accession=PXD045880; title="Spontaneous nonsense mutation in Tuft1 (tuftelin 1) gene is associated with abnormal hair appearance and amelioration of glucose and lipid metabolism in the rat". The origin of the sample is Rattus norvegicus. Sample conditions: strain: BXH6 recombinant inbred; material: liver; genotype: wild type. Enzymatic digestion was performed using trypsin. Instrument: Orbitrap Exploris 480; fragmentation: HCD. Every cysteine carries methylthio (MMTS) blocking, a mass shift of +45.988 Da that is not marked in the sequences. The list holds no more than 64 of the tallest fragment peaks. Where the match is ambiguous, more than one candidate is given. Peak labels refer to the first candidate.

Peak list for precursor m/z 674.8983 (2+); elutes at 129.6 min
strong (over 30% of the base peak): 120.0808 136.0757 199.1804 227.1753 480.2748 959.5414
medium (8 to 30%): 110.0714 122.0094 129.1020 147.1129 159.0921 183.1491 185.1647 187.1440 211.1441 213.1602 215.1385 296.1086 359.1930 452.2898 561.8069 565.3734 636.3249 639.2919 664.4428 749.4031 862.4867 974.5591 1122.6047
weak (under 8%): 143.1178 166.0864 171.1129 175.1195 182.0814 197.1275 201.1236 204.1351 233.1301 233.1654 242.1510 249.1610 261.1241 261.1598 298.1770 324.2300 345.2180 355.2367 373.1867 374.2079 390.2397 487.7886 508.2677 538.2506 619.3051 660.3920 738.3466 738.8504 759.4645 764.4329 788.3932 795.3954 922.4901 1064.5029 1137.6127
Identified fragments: {"147.1129": "y1 +K", "296.1086": "y2 +C", "508.2677": "y4 +IV", "636.3249": "y5 +Q", "749.4031": "y6 +L", "862.4867": "y7 +L", "959.5414": "y8 +P", "480.2748": "y8²⁺", "1122.6047": "y9 +Y", "561.8069": "y9²⁺", "227.1753": "b2 +LL", "390.2397": "b3 +Y", "129.1020": "y1-H2O", "199.1804": "a2", "183.1491": "int(PL-CO)", "185.1647": "int(IV-CO)", "211.1441": "int(PL)", "213.1602": "int(IV)", "233.1301": "int(YP-CO)", "242.1510": "int(LQ)", "261.1241": "int(YP)", "324.2300": "int(PLL)", "355.2367": "int(LLQ)", "374.2079": "int(LYP)", "452.2898": "int(PLLQ)", "565.3734": "int(PLLQI)", "664.4428": "int(PLLQIV)", "136.0757": "Imm-Y"}
Interpretation: LLYPLLQIVCK
Conf.: 0.90
Modified residues: only the fixed ones
Theoretical neutral mass: 1347.7658 Da
Matched intensity: 71%